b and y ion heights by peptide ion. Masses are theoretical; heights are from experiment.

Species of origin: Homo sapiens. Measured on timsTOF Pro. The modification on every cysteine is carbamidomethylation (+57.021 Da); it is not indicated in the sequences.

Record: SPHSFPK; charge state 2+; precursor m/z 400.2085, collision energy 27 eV
712.378 Th / 72 [y6+]
615.325 Th / 100 [y5+]
556.251 Th / 76 [b5+]
478.266 Th / 54 [y4+]
409.183 Th / 100 [b4+]
391.234 Th / 49 [y3+]
244.166 Th / 98 [y2+]

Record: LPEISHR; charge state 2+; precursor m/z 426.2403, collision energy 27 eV
738.389 Th / 57 [y6+]
641.337 Th / 34 [y5+]
512.294 Th / 89 [y4+]
399.210 Th / 64 [y3+]
340.187 Th / 50 [b3+]
312.178 Th / 100 [y2+]

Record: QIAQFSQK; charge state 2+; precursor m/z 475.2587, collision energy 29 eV
821.452 Th / 100 [y7+]
675.346 Th / 32 [b6+]
637.330 Th / 38 [y5+]
441.246 Th / 52 [b4+]
313.187 Th / 64 [b3+]
275.171 Th / 60 [y2+]

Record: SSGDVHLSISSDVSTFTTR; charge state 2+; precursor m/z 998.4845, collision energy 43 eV
1371.639 Th / 14 [b14+]
1213.606 Th / 27 [y11+]
1100.522 Th / 41 [y10+]
1070.511 Th / 39 [b11+]
1013.490 Th / 33 [y9+]
983.479 Th / 34 [b10+]
896.447 Th / 100 [b9+]
811.431 Th / 37 [y7+]
783.363 Th / 27 [b8+]
696.331 Th / 48 [b7+]
625.330 Th / 39 [y5+]
583.247 Th / 40 [b6+]

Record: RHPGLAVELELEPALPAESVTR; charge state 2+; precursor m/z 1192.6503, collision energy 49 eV
1344.727 Th / 100 [b12+]
1282.700 Th / 32 [y12+]
1040.573 Th / 42 [y10+]
860.474 Th / 94 [b8+]
759.400 Th / 38 [y7+]
462.267 Th / 57 [y4+]

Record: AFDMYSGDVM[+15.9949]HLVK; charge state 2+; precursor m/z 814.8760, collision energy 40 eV
1410.639 Th / 18 [y12+]
1164.572 Th / 31 [y10+]
1001.508 Th / 100 [y9+]
986.392 Th / 38 [b9+]
914.476 Th / 49 [y8+]
887.324 Th / 18 [b8+]
857.455 Th / 15 [y7+]
742.428 Th / 17 [y6+]
715.276 Th / 34 [b6+]
643.360 Th / 30 [y5+]
628.244 Th / 26 [b5+]
496.324 Th / 33 [y4+]
465.180 Th / 59 [b4+]
334.140 Th / 60 [b3+]
246.181 Th / 35 [y2+]
219.113 Th / 28 [b2+]

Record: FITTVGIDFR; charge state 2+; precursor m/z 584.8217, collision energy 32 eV
1021.568 Th / 53 [y9+]
908.484 Th / 78 [y8+]
807.436 Th / 88 [y7+]
706.388 Th / 100 [y6+]
607.320 Th / 88 [y5+]
562.324 Th / 40 [b5+]
550.298 Th / 26 [y4+]
463.255 Th / 40 [b4+]
437.214 Th / 33 [y3+]
362.207 Th / 30 [b3+]
322.187 Th / 47 [y2+]

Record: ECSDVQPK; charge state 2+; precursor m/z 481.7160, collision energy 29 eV
833.382 Th / 15 [y7+]
673.352 Th / 100 [y6+]
591.208 Th / 18 [b5+]
586.320 Th / 43 [y5+]
492.139 Th / 26 [b4+]
471.293 Th / 59 [y4+]
377.113 Th / 18 [b3+]
372.224 Th / 24 [y3+]
290.081 Th / 30 [b2+]
244.166 Th / 22 [y2+]